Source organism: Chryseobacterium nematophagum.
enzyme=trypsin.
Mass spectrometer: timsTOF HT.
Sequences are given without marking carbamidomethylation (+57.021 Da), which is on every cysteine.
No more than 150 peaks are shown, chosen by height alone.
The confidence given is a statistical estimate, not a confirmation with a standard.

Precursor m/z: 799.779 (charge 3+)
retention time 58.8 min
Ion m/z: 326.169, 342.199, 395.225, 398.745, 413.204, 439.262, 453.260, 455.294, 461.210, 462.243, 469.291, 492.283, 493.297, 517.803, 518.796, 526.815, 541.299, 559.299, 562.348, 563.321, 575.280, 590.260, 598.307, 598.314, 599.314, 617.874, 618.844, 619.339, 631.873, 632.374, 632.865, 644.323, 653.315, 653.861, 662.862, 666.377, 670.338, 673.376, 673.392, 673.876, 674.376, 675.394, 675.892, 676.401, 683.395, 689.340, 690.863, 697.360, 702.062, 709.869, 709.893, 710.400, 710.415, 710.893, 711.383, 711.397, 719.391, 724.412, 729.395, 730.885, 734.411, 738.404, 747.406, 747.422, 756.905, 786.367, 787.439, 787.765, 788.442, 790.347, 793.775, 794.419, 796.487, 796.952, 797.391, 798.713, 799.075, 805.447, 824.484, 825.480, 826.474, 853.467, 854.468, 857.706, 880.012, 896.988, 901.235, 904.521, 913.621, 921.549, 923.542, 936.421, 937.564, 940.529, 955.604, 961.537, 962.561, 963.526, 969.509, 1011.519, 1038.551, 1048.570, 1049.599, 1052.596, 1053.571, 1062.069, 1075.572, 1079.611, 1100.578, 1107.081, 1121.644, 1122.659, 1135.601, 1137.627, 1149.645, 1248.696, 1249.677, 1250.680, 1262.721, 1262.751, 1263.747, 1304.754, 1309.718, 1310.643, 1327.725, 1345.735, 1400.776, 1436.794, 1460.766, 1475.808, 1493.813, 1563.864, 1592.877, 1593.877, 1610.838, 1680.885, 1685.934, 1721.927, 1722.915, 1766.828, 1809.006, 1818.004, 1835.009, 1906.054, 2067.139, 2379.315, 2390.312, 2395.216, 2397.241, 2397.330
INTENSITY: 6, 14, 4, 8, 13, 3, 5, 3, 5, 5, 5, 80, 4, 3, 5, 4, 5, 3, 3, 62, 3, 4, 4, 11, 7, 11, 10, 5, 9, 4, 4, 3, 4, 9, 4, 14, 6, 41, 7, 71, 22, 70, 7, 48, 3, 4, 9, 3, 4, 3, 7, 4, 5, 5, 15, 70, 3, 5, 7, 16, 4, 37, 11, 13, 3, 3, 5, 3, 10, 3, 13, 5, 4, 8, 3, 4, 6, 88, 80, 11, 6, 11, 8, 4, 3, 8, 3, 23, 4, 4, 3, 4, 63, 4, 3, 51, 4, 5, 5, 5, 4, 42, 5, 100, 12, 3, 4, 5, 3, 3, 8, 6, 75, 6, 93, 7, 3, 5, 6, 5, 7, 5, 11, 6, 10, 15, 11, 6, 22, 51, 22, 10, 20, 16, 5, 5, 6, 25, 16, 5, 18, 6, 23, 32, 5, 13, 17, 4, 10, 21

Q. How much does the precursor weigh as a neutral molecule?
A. First m/z − 1.00728, then × 3: 2396.315 Da.

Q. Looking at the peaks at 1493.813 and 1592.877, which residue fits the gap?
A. Gap 99.064: valine (V), residue mass 99.068.

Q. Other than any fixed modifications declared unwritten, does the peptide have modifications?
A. No.

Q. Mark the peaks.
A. 395.225: y3 +TFK; 492.283: y4 +P; 563.321: y5 +A; 805.447: y7 +EL; 904.521: y8 +V; 961.537: y9 +G; 1048.570: y10 +S; 1135.601: y11 +S; 1248.696: y12 +L; 1345.735: y13 +P; 673.376: y13^2; 1460.766: y14 +D; 730.885: y14^2; 787.439: y15^2 +I; 598.314: b5; 711.397: b6 +I; 824.484: b7 +I; 937.564: b8 +I; 469.291: b8^2; 1052.596: b9 +D; 1149.645: b10 +P; 1262.721: b11 +L; 631.873: b11^2; 675.394: b12^2 +S; 1436.794: b13 +S; 1493.813: b14 +G; 747.406: b14^2; 1592.877: b15 +V; 796.952: b15^2; 1721.927: b16 +E; 1835.009: b17 +L; 1906.054: b18 +A; 559.299: y11-18^2; 1327.725: y13-18; 517.803: b9-18^2; 666.377: b12-18^2; 709.893: b13-18^2; 1475.808: b14-18; 738.404: b14-18^2; 788.442: b15-17^2; 1818.004: b17-17; 796.487: a7; 793.775: precursor-18^3; 2397.330: precursor; 326.169: internal IDP; 413.204: internal DPLS; 541.299: internal PLSSGV; 599.314: b5+i; 632.374: b11^2+i; 675.892: b12^2+i; 710.400: b13-18^2+i; 825.480: b7+i; 1593.877: b15+i

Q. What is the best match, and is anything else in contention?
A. MNRPVIIIDPLSSGVELAPTFK (very high)

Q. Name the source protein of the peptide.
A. ATP-grasp domain-containing protein (D1632_13325, A0A3M7LAP3), residues 1 to 22; number of other genes with the same peptide: 1.